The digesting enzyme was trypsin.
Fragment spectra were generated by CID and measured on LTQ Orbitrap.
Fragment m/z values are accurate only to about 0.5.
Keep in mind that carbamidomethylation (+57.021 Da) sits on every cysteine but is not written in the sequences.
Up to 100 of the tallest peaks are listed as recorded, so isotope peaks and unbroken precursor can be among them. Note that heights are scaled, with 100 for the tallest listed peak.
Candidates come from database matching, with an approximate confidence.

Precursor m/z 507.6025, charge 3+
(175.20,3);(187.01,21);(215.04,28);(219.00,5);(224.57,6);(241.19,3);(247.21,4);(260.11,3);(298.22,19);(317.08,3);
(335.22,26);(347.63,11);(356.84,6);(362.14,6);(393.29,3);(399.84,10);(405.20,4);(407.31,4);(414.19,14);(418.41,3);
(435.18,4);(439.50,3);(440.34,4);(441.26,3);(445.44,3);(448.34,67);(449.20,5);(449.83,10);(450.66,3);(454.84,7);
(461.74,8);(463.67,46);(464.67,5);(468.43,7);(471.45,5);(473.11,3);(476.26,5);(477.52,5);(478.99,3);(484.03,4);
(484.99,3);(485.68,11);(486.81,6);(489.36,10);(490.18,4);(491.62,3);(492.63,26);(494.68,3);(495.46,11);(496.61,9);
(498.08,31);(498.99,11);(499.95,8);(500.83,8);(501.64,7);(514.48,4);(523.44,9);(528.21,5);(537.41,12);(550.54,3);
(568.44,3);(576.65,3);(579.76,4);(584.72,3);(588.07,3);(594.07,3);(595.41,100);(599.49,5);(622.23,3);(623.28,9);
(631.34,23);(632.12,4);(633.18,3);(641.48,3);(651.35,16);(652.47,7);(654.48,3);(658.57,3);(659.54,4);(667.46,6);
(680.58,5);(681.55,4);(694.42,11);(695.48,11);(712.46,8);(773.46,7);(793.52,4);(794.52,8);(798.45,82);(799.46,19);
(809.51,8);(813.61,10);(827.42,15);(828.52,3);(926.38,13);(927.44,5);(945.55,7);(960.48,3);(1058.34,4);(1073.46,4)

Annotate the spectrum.
175.20 -> y(1), 335.22 -> y(2), 448.34 -> y(3), 595.41 -> y(4), 298.22 -> y(4)^2+, 694.42 -> y(5), 809.51 -> y(6), 631.34 -> y(10)^2+, 695.48 -> y(11)^2+, 260.11 -> b(2), 599.49 -> b(5), 712.46 -> b(6), 827.42 -> b(7), 414.19 -> b(7)^2+, 926.38 -> b(8), 463.67 -> b(8)^2+, 537.41 -> b(9)^2+, 449.20 -> y(3) iso1, 828.52 -> b(7) iso1, 927.44 -> b(8) iso1

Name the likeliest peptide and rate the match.
1. MKPLELDVFLCR [99%]

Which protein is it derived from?
Hydroxyacylglutathione hydrolase (gloB, Q1MB56), residues 1 to 12.

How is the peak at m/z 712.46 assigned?
That peak, m/z 712.46, is b(6): the first 6 residues (MKPLEL), charge 1+.

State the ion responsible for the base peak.
You are looking at y(4) at m/z 595.41, which corresponds to the last 4 residues (FLCR), charge 1+.

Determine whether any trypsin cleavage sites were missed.
No.